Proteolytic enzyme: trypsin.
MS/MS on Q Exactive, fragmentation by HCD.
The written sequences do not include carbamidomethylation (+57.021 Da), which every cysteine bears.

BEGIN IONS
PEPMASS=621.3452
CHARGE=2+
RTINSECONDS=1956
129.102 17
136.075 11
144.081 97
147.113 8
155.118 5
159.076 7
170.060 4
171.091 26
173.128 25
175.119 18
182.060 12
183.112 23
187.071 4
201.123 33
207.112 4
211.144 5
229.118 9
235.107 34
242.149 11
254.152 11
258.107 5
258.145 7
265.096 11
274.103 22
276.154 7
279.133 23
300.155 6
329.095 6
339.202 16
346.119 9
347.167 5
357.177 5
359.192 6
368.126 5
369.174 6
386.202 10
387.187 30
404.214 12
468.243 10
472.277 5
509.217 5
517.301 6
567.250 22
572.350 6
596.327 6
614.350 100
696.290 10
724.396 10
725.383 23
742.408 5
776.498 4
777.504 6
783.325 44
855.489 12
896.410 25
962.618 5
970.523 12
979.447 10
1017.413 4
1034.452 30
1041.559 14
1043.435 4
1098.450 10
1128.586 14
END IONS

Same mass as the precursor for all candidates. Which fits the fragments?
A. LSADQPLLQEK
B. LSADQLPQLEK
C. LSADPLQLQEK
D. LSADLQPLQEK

Answer: D
b and y ions matched: 11 for A, 11 for B, 11 for C and 13 for D.

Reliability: 90%
Explained peaks: y1 at 147.11; y2 at 276.15; y3 at 404.21; y4 at 517.30; y5 at 614.35; y6 at 742.41; y7 at 855.49; y8 at 970.52; y9 at 1041.56; y10 at 1128.59; b2 at 201.12; b4 at 387.19; b7 at 725.38; y1-H2O at 129.10; y2-H2O at 258.15; y3-H2O at 386.20; y6-H2O at 724.40; b2-H2O at 183.11; b3-H2O at 254.15; b4-H2O at 369.17; a2 at 173.13; a4 at 359.19; internal-SAD at 274.10; internal-ADL at 300.16; internal-LQP at 339.20; internal-DLQ at 357.18; internal-PLQE at 468.24